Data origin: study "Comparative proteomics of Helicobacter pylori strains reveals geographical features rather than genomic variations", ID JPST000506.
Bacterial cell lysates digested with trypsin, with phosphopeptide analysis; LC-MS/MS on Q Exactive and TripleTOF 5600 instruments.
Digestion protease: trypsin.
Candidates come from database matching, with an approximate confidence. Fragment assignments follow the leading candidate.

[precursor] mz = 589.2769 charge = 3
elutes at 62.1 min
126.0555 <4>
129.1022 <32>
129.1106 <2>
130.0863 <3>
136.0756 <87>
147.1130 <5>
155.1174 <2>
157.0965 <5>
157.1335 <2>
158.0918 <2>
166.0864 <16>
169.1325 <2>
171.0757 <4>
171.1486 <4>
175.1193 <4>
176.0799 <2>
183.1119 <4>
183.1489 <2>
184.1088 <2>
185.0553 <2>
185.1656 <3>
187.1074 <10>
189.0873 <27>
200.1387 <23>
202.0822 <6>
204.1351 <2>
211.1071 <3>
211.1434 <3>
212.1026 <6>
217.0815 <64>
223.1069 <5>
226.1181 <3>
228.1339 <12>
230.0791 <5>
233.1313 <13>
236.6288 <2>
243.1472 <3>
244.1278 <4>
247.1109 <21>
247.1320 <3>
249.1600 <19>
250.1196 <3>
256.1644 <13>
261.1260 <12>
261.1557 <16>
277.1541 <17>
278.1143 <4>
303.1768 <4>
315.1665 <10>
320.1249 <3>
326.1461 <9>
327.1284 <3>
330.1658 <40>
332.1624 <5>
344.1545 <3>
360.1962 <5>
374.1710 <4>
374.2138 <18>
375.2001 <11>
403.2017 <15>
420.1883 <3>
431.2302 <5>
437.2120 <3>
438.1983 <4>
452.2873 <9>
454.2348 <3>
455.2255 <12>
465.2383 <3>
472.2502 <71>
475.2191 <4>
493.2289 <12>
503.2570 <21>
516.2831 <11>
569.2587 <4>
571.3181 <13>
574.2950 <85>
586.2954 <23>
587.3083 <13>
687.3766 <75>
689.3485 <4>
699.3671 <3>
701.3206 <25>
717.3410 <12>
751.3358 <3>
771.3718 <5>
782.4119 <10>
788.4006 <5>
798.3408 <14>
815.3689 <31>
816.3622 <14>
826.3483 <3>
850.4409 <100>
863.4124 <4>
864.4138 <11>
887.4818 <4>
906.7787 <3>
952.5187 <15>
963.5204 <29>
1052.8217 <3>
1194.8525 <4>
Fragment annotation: 147.1130 (y1) | 261.1557 (y2) | 375.2001 (y3) | 472.2502 (y4) | 236.6288 (y4++) | 586.2954 (y5) | 701.3206 (y6) | 815.3689 (y7) | 157.0965 (b2) | 256.1644 (b3) | 403.2017 (b4) | 516.2831 (b5) | 788.4006 (b8) | 130.0863 (y1-NH3) | 243.1472 (y2-H2O) | 244.1278 (y2-NH3) | 455.2255 (y4-NH3) | 569.2587 (y5-NH3) | 798.3408 (y7-NH3) | 452.2873 (b5-CH4SO) | 771.3718 (b8-NH3) | 129.1022 (a2) | 326.1461 (internal NPN) | 327.1284 (internal DNP) | 332.1624 (internal M(ox)IA) | 360.1962 (internal VM(ox)I) | 431.2302 (internal VM(ox)IA) | 136.0756 (imm Y)
Top candidate: GVVM(ox)IASNYNDNPNNK
Confidence in the match: 0.99
Not ruled out: none close
Mass error: -0.7 ppm
Matched intensity: 33%
Cleavages seen: 12 of 15
Source protein: CAG pathogenicity island protein 12 (cagT, Q9ZLU5)
Residues: 130-145
Species: Helicobacter pylori
Precursor neutral mass: 1764.809 Da